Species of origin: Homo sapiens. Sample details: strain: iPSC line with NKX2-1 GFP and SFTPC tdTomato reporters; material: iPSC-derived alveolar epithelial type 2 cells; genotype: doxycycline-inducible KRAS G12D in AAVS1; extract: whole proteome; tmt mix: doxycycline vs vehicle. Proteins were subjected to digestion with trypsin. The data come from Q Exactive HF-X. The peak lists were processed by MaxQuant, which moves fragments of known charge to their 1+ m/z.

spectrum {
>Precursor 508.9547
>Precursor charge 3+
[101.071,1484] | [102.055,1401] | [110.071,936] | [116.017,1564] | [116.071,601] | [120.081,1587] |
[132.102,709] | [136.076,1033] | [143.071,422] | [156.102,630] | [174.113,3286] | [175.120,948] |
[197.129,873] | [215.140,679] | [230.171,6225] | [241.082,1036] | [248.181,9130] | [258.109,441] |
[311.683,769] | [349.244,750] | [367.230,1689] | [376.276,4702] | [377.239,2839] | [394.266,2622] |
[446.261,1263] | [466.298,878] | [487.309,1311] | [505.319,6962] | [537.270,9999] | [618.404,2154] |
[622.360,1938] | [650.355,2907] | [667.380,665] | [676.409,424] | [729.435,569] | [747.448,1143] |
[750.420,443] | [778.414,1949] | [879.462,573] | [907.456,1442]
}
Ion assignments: 376.276 y1; 505.319 y2; 618.404 y3; 747.448 y4; 377.239 b1; 537.270 b2; 650.355 b3; 778.414 b4; 907.456 b5; 487.309 y2-H2O; 729.435 y4-H2O; 349.244 a1; 622.360 a3; 750.420 a4; 879.462 a5; 258.109 QE internal; 101.071 imm(Q); 102.055 imm(E); 120.081 imm(F); 230.171 whole tag
Potential peptides:
#1 [TMT6plex]-FC[Carbamidomethyl]IQEIEK[TMT6plex] 0.99
Modifications: a TMT 6/10/11-plex tag on the N-terminus, carbamidomethylation on C2 and a TMT 6/10/11-plex tag on K8
Precursor error: -0.0 ppm
Intensity explained: 63%
Bonds covered: 7 of 7
Protein match: RRP12-like protein (RRP12, Q5JTH9)
Position in protein: 287-294
Species: Homo sapiens
Residues whose order the peaks leave open: none